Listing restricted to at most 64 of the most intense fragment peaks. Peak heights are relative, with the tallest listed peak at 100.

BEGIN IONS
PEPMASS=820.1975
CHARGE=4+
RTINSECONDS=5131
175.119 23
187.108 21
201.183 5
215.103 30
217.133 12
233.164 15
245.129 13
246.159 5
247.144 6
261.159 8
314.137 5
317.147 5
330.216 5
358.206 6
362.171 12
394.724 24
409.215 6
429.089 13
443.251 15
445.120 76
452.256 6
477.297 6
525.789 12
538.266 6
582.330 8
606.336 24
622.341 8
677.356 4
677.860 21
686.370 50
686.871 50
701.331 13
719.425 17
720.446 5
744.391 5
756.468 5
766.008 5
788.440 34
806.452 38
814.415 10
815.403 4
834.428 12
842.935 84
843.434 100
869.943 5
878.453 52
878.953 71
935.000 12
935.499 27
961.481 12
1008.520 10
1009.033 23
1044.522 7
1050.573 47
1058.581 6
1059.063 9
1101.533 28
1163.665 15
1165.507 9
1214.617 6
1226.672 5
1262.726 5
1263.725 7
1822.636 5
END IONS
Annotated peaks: y1 +R = 175.119, y11++ = 622.341, y12++ +Q = 686.370, y15++ +PTD = 842.935, y16++ +A = 878.453, y17++ +I = 935.000, y18++ +F = 1008.520, b2 +(itraq8)-TA = 477.297, b3 +E = 606.336, b4 +L = 719.425, b5 +S = 806.452, b7 +PF = 1050.573, b8 +I = 1163.665, b9 +V = 1262.726, y12-H2O++ = 677.356, y12-NH3++ = 677.860, y15-NH3++ = 834.428, y16-NH3++ = 869.943, b5-H2O = 788.440, internal PF-CO = 217.133, internal FI-CO = 233.164, internal PF = 245.129, internal VF = 247.144, internal FI = 261.159, internal PTD = 314.137, internal PFI = 358.206, y12++ M+1 = 686.871, y15++ M+1 = 843.434, y16++ M+1 = 878.953, y18++ M+1 = 1009.033, b9 M+1 = 1263.725
Sequence: (itraq8)-TAELSPFIVFIAPTDQGAETEALRQLR
Est. probability: 0.99
Competing matches: none in contention
Mods: an iTRAQ 8-plex tag on the N-terminus | Error: -1.6 ppm | Matched intensity: 66% | Cleavages seen: 13 of 26 | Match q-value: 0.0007 | Residues whose order the peaks leave open: T1-A2, P6-F7, P13-D15, G17-L26

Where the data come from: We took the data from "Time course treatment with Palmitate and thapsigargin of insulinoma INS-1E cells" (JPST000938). Sampled organism(s): Rattus rattus. The sample: material: INS-1E insulinoma cells; strain: INS-1E. The protease used was trypsin. The fragmentation method was HCD, and the measurements were made on LTQ Orbitrap Velos.